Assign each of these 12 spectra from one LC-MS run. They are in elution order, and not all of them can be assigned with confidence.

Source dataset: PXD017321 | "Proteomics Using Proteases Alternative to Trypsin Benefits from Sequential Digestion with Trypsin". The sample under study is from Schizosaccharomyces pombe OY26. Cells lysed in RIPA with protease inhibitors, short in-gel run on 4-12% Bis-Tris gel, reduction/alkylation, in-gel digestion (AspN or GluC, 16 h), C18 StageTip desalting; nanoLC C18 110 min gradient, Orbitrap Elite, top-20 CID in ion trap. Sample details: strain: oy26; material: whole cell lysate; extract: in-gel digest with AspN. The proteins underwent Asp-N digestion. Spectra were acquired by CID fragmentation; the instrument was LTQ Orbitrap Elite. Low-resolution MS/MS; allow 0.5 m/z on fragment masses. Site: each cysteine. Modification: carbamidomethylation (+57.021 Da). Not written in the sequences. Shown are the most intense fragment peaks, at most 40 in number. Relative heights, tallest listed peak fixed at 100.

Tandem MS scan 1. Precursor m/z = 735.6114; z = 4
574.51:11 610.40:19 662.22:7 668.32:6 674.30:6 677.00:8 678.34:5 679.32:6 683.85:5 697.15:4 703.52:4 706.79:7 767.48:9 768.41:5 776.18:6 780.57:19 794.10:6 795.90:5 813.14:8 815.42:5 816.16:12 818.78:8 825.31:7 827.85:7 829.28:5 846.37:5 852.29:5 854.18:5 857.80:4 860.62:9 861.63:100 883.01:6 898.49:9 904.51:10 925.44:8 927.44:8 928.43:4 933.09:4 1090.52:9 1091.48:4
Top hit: DIEKEKYALKPMNCPGHCVMFKSR selected as M+1 (confidence 0.85)
Explained intensity: 20%
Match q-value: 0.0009
Measured neutral mass: 2938.416 Da (M+1 peak)
Peak identities:
y14+++ or b14+++ 574.51
y22+++ 904.51
y14++ or b14++ 860.62
y6 767.48
b9 1090.52
y7 927.44
y5 668.32
y6 isotope 768.41
y7 isotope 928.43
b9 isotope 1091.48

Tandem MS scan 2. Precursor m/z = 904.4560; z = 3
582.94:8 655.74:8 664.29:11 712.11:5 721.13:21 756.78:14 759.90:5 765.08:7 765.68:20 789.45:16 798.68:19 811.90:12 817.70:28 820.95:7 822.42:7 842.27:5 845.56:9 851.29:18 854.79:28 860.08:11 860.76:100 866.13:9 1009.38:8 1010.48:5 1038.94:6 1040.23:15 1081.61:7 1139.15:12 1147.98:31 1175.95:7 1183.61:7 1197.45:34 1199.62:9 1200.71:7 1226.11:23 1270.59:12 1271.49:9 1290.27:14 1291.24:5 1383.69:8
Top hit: DSASLCKKHHYIAGARPWTNVGEI selected as M+1 (confidence 0.90)
Explained intensity: 70%
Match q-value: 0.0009
Measured neutral mass: 2710.346 Da (M+1 peak)
Peak identities:
b23+++ 860.76
b21++ 1197.45
b20++ 1147.98
b22+++ 817.70
b12++ 721.13
b20+++ or y14-NH3++ 765.68
b21+++ 798.68
b18++ 1040.23
b13++ 756.78
b23++ 1290.27
y12 1270.59
b11++ 664.29
y12 isotope 1271.49
y23+++ 866.13
y11 1199.62
b10++ 582.94
b9-H2O 1009.38
y13 1383.69
b19-H2O++ 1081.61
y11 isotope 1200.71
y14-H2O++ 765.08
y20++ 1175.95
y18++ 1038.94
y15++ 842.27

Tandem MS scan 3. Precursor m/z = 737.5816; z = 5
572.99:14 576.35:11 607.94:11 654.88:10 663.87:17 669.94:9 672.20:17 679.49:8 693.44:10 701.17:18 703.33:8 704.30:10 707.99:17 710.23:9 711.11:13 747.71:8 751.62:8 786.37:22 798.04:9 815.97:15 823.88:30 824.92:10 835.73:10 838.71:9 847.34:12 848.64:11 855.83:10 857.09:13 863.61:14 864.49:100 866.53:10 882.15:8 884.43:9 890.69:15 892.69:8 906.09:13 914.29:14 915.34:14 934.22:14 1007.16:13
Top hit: DKRLQLEMAKLDVESAKPENLEHCKSAVRSAE selected as M+2 (confidence 0.85); else DKRLQLEMAKLDVESAKPEN(deam)LEHCKSAVRSAE selected as M+1 (confidence 0.05)
Deamidation and a 13C precursor both add about 1 Da.
Explained intensity: 11%
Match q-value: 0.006
Measured neutral mass: 3682.872 Da (M+2 peak)
Peak identities (top candidate):
y22+++ 823.88
y18++ 1007.16
y8 847.34
b14++ 835.73

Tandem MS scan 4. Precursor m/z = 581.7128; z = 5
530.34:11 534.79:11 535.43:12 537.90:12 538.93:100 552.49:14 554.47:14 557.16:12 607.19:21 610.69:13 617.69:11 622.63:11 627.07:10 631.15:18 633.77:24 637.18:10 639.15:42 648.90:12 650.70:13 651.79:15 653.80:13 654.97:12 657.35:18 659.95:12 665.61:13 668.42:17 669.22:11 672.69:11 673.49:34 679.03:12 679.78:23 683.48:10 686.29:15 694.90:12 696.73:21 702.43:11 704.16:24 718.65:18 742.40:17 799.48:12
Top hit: DVHLSKAALEKARQTLQSQLEDKSAH selected as M+1 (confidence 0.90)
Explained intensity: 5%
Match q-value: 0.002
Measured neutral mass: 2903.528 Da (M+1 peak)
Peak identities:
y6 686.29
y5 557.16
y7 799.48

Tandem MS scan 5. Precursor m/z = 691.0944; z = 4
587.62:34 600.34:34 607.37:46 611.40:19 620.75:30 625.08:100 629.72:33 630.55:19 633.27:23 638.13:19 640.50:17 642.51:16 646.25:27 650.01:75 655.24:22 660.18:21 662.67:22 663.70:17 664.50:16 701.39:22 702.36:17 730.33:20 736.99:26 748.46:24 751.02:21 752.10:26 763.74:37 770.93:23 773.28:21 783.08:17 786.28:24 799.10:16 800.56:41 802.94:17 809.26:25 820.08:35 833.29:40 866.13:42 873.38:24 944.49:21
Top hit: DAKNGYMLTNRHVVCAGPFVGHAVF selected as M+1 (confidence 0.98)
Explained intensity: 21%
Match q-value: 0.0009
Measured neutral mass: 2760.348 Da (M+1 peak)
Peak identities:
b24+++ 866.13
b14++ 800.56
b21+++ 763.74
b15+++ 587.62
y8 873.38
b12++ 701.39
b17++ 944.49
b13++ 751.02

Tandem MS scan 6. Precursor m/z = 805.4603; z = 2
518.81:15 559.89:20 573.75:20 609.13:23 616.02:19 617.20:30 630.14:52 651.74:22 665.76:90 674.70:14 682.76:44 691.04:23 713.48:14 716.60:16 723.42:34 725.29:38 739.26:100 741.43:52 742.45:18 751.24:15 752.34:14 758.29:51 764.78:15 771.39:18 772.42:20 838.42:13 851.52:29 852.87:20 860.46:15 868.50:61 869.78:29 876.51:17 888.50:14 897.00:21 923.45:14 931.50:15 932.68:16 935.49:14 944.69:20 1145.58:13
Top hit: DEVRKLPPPIIAFN selected as M+1 (confidence 0.99)
Explained intensity: 42%
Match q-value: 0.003
Measured neutral mass: 1608.906 Da (M+1 peak)
Peak identities:
b13++ 739.26
y8 868.50
b6 741.43
b11++ 630.14
y12++ 682.76
b6-H2O 723.42
y8-NH3 851.52
y7 771.39
b6 isotope 742.45
a6 713.48
b8 935.49
b7 838.42
b10 1145.58

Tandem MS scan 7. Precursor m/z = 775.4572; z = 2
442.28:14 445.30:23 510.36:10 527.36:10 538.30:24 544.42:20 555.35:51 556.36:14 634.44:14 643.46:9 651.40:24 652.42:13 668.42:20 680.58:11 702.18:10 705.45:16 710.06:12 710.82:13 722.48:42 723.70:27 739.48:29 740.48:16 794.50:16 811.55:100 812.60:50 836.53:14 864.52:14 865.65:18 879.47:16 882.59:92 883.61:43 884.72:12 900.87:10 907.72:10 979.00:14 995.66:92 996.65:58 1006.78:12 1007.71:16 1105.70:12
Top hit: NVNNIIAPAVVKANL (confidence 0.99)
Explained intensity: 77%
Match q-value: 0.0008
Measured neutral mass: 1548.900 Da
Peak identities:
y8 811.55
y10 995.66
y9 882.59
y10 isotope 996.65
b5 555.35
y8 isotope 812.60
y9 isotope 883.61
b7-NH3 722.48
b7 739.48
b5-NH3 538.30
b6-NH3 651.40
y4 445.30
b6 668.42
y5 544.42
b7 isotope 740.48
y8-NH3 794.50
b4 442.28
b8 836.53
b5 isotope 556.36
b6-NH3 isotope 652.42
b11 1105.70
a5 or y5-NH3 527.36
y6 643.46

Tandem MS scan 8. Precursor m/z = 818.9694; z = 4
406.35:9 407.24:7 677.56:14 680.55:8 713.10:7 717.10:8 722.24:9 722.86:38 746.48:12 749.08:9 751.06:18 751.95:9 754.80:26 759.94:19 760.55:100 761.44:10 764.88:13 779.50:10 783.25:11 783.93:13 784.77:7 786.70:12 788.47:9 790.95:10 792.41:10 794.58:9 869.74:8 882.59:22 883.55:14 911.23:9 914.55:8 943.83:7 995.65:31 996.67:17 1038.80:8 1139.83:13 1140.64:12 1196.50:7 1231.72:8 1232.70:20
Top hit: (+26)-DGDKTKWGGKGVLKAVGNVNNIIAPAVVKANL (confidence 0.25)
Measured neutral mass: 3271.848 Da
Peak identities:
b22+++ 760.55
b21+++ 722.86
y10 995.65
y9 882.59
y10 isotope 996.67
y9 isotope 883.55
b22++ 1139.83
y8++ 406.35
y8-NH3 794.58
b14++ 749.08
b24++ 1231.72
b8 914.55
b23++ 1196.50

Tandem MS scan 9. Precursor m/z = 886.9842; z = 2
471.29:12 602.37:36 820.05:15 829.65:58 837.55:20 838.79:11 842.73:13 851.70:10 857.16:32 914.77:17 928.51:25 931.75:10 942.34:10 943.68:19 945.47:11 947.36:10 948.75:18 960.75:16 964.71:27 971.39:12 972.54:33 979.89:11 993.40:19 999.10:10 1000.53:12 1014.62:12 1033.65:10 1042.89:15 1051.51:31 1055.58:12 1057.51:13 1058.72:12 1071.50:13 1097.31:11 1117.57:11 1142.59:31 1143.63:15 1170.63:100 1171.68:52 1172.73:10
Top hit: DRPGGLLQYGIPNMKL selected as M+1 (confidence 0.65)
Measured neutral mass: 1771.954 Da (M+1 peak)
Peak identities:
b11 1170.63
b11 isotope 1171.68
y5 602.37
b8 837.55
b10 1057.51
b9 1000.53

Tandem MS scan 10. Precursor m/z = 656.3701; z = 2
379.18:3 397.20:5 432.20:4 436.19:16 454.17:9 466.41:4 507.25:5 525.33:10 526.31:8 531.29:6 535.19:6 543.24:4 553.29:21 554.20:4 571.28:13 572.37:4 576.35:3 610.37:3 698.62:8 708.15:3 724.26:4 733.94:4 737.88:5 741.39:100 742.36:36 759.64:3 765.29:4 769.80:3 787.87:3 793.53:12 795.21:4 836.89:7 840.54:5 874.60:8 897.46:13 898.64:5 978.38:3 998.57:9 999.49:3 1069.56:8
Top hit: ELATGVPIVYHL (confidence 0.99)
Explained intensity: 66%
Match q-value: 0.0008
Measured neutral mass: 1310.726 Da
Peak identities:
y6 741.39
y6 isotope 742.36
b6-H2O 553.29
b6 571.28
y8 897.46
y9 998.57
b5-H2O 454.17
y10 1069.56
y4 531.29
y8 isotope 898.64
b4-H2O 397.20
y7 840.54
y3 432.20
b6-H2O isotope 554.20
a6 543.24
b6 isotope 572.37
y9 isotope 999.49

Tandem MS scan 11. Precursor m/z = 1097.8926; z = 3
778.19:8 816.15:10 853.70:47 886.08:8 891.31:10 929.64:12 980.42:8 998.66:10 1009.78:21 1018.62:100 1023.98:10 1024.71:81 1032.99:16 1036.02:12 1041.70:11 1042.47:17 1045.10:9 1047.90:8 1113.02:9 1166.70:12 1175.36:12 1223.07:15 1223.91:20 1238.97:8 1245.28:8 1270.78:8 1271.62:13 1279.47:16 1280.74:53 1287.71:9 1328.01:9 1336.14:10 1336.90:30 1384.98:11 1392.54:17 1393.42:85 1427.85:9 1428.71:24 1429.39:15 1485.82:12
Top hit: DEGFILNKTIGVNCPKVMENANILIANTAM selected as M+1 (confidence 0.50); else SCCHYKIIQHFRSRFREIHPRHVVE (confidence 0.05)
The fragments do not clearly separate these candidates.
Measured neutral mass: 3290.656 Da (M+1 peak)
Peak identities (top candidate):
b9 1018.62
b23+++ 853.70
b26++ 1428.71
b22++ 1223.07
b24+++ 891.31
b24++ 1336.14
b12 1287.71
b23-H2O++ or b12-NH3 1270.78
b29+++ 1047.90

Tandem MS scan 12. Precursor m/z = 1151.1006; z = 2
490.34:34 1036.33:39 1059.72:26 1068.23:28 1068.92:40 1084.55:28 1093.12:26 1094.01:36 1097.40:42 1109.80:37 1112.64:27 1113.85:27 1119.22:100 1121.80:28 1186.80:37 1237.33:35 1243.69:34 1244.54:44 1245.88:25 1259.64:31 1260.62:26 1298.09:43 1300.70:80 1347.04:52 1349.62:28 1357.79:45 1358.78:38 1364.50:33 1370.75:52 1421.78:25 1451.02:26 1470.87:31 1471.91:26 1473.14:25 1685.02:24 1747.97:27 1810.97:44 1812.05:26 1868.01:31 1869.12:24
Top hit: DM(ox)KLLNVLSRYTSCIGPGLF selected as M+1 (confidence 0.90)
Explained intensity: 31%
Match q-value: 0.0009
Measured neutral mass: 2300.187 Da (M+1 peak)
Peak identities:
y12 1357.79
b15 1810.97
y12 isotope 1358.78
b10 1186.80
y5 490.34
b16 1868.01
y13 1470.87
b19++ 1068.23
b11 1349.62
y13 isotope 1471.91
b12 1451.02
b15 isotope 1812.05
y19++ 1093.12
b16 isotope 1869.12